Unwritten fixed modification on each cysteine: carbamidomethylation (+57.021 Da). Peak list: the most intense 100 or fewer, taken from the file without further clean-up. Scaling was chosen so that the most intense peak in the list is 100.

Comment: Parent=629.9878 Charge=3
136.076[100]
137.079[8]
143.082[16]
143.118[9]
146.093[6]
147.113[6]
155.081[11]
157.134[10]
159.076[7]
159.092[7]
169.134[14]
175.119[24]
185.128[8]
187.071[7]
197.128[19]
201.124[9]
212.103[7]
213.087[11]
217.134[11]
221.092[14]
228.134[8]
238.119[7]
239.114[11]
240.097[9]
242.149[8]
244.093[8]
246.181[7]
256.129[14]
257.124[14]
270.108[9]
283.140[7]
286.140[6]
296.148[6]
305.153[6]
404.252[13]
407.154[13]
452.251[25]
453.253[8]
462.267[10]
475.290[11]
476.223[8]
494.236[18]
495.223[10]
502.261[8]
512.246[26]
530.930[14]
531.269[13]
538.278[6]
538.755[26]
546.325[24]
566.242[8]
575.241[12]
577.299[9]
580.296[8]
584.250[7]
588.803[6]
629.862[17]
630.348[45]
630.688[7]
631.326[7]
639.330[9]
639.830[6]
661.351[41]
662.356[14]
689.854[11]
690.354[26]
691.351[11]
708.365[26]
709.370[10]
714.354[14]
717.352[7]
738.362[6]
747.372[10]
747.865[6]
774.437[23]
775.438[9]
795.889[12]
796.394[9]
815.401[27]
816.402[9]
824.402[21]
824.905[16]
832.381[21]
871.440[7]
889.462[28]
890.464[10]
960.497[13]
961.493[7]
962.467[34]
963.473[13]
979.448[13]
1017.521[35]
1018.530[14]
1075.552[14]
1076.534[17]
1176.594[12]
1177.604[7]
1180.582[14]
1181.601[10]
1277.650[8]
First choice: QQPGTPVYGADLDAAGTVK (99%)
Molecular formula: C82H130N22O29 | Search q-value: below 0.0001 | From protein: Pyrroline-5-carboxylate reductase catalytic N-terminal domain-containing protein (FRAAL3018, Q0RLE2) | Protein's organism: Frankia alni | Neutral mass: 1886.942 Da | Order not fixed by the main ion series: P3-T5, P6-V7, G16-T17
Peak assignments:
136.076	immonium Y
137.079	immonium Y 13C
147.113	y1
238.119	internal PGT-H2O
239.114	b2-H2O
240.097	b2-NH3
244.093	internal GAD
246.181	y2
256.129	internal PGT
257.124	b2
283.140	internal QPG
404.252	y4
407.154	internal YGAD
452.251	internal PGTPV
453.253	internal PGTPV 13C
475.290	y5
494.236	b5-H2O
495.223	b5-NH3
512.246	b5
546.325	y6
661.351	y7
662.356	y7 13C
690.354	b7-H2O
691.351	b7-H2O 13C
708.365	b7
709.370	b7 13C
774.437	y8
775.438	y8 13C
889.462	y9
890.464	y9 13C
960.497	y10
961.493	y10 13C
1017.521	y11
1018.530	y11 13C
1180.582	y12

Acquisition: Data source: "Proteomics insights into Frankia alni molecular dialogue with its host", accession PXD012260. Species of origin: Frankia alni ACN14a. Proteolytic enzyme: trypsin. MS instrument: Q Exactive.